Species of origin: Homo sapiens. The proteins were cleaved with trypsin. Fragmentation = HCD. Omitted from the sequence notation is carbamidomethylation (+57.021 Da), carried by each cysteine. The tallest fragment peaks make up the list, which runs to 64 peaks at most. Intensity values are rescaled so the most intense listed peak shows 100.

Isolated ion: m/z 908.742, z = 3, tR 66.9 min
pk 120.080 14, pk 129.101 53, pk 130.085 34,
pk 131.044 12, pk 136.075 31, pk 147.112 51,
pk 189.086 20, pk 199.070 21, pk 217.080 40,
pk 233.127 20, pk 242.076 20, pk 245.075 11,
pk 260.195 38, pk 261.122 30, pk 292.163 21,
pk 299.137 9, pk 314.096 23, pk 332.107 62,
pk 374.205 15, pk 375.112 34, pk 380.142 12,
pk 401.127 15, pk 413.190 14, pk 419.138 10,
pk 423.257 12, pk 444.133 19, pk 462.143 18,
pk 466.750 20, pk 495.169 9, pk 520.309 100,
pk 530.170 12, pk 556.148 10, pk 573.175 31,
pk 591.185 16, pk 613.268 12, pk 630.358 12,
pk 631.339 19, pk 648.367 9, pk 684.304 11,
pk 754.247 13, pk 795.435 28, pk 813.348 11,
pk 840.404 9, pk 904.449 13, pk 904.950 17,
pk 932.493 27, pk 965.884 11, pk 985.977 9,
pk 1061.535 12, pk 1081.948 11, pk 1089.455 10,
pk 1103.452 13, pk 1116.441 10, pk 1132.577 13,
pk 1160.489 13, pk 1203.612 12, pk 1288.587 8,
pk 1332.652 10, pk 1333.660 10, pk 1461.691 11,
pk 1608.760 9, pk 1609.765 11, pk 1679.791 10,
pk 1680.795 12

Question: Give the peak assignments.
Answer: [(120.08, "imm F"), (129.10, "y1-H2O"), (130.09, "y1-NH3"), (131.04, "b1"), (136.08, "imm Y"), (147.11, "y1"), (189.09, "SE-CO internal"), (199.07, "SE-H2O internal"), (217.08, "SE internal"), (233.13, "PY-CO internal"), (242.08, "b2-H2O"), (245.08, "ED internal"), (260.20, "y2"), (261.12, "PY internal"), (292.16, "YK internal"), (314.10, "EDS-H2O internal"), (332.11, "EDS internal"), (374.21, "PYI internal"), (375.11, "b3"), (380.14, "SEY internal"), (413.19, "HFQ internal"), (423.26, "y3"), (444.13, "b4-H2O"), (462.14, "b4"), (466.75, "y7++"), (495.17, "DSEY internal"), (520.31, "y4"), (573.18, "b5-H2O"), (591.19, "b5"), (631.34, "y5-NH3"), (648.37, "y5"), (754.25, "b6"), (795.44, "y6"), (840.40, "y14++"), (904.45, "y15++"), (904.95, "y15++ M+1"), (932.49, "y7"), (985.98, "y16++"), (1061.54, "y8"), (1116.44, "b9"), (1132.58, "y9"), (1203.61, "y10"), (1288.59, "y21-H2O++"), (1332.65, "y11"), (1333.66, "y11 M+1"), (1461.69, "y12"), (1608.76, "y13"), (1609.77, "y13 M+1"), (1679.79, "y14"), (1680.80, "y14 M+1")]

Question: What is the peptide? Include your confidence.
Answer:
#1 [Carbamyl]-SEDSEYYKAFEEAAEHFQPYIK (firm)

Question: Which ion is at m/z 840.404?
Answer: That's y14++ at m/z 840.404, in other words the last 14 residues (AFEEAAEHFQPYIK), charge 2+.

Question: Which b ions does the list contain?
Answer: b1, b3, b4, b5, b6 and b9.

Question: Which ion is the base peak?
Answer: The ion y4 gives the peak at m/z 520.309; it corresponds to the last 4 residues (PYIK), charge 1+.

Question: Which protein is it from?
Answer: Calsequestrin-2 (CASQ2, O14958), residues 173 to 194.